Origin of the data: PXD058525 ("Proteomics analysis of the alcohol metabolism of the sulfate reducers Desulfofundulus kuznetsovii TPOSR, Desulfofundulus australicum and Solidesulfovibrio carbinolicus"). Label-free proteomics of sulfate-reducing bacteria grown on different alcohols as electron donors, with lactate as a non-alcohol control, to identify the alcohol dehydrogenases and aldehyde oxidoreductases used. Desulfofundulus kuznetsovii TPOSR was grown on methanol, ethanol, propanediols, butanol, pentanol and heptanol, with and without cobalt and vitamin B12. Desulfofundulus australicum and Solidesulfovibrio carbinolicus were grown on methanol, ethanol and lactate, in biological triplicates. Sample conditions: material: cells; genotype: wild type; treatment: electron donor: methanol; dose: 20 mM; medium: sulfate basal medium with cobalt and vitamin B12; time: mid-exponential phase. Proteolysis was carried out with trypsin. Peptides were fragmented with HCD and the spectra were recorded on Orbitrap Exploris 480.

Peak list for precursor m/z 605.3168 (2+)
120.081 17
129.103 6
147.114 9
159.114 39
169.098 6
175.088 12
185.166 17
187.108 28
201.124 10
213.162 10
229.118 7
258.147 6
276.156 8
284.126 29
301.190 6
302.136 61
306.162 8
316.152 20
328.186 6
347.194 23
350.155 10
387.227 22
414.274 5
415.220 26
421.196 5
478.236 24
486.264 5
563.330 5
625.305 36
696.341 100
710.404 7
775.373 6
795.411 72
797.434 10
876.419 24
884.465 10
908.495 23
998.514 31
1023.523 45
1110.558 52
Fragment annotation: immonium F = 120.081; y1-H2O = 129.103; y1 = 147.114; a2 = 159.114; b2-H2O = 169.098; int LV-CO = 185.166; b2 = 187.108; int DL-CO = 201.124; int LV = 213.162; int DL = 229.118; y2-H2O = 258.147; y2 = 276.156; b3-H2O = 284.126; b3 = 302.136; int SDL = 316.152; int DLV = 328.186; y3 = 347.194; int AFM = 350.155; a4 = 387.227; b4 = 415.220; y4 = 478.236; y5 = 625.305; y6 = 696.341; y7 = 795.411; y8 = 908.495; y9 = 1023.523; y10 = 1110.558
Best hit: VSDLVAFMAEK
Estimated probability: 99%
Monoisotopic mass: 1208.6111 Da | Cleavages seen: 10 of 10 | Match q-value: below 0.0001 | From protein: Glyceraldehyde-3-phosphate dehydrogenase (gap, A0A4P6HN12) | Order not shown by the fragments: none
Another precursor seems to contribute: FWTDMDLGPK (2+, m/z 605.29): y3 = 301.190; y4 = 414.274; y7 = 775.373; y8 = 876.419